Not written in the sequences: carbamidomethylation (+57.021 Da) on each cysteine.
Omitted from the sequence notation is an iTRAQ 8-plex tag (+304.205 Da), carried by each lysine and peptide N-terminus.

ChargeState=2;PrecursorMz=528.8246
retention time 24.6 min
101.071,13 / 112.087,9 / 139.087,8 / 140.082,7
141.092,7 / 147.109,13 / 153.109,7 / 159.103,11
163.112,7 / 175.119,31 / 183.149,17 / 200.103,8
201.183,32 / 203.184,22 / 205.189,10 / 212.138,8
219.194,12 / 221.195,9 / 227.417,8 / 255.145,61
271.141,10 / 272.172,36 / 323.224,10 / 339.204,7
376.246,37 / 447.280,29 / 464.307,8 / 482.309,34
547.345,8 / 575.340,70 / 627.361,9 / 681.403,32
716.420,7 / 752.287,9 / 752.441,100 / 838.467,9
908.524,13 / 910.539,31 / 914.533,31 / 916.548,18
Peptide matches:
1. AAQPIPR | 0.90
PTMs: only the fixed ones | Elemental formula: C40[13C]7H81N14[15N]O12 | Calculated monoisotopic mass: 1055.6394 Da | Mass error: -4.5 ppm | Matched intensity: 46% | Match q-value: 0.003 | Protein match: Autophagy-related protein 9 (ATG9A, A0A8C2NW97) | Position in protein: 793-799
Peak annotations:
| m/z | ion |
|---|---|
| 175.119 | y1 +R |
| 272.172 | y2 +P |
| 482.309 | y4 +PI |
| 681.403 | y6 +AQ |
| 376.246 | b1 +A |
| 447.280 | b2 +A |
| 575.340 | b3 +Q |
| 255.145 | y2-NH3 |
| 547.345 | a3 |
| 200.103 | AQ internal |
| 339.204 | QPI internal |
| 101.071 | immonium Q |
| 112.087 | immonium R-NH3 |

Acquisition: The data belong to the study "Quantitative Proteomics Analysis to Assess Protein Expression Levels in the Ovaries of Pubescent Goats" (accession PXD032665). The sample was prepared from Capra hircus. Recorded for this sample: strain: Anhui white goat; material: ovary; itraq mix: prepubertal and pubertal ovaries. Digestion of the proteins employed trypsin. MS/MS acquired on Q Exactive HF.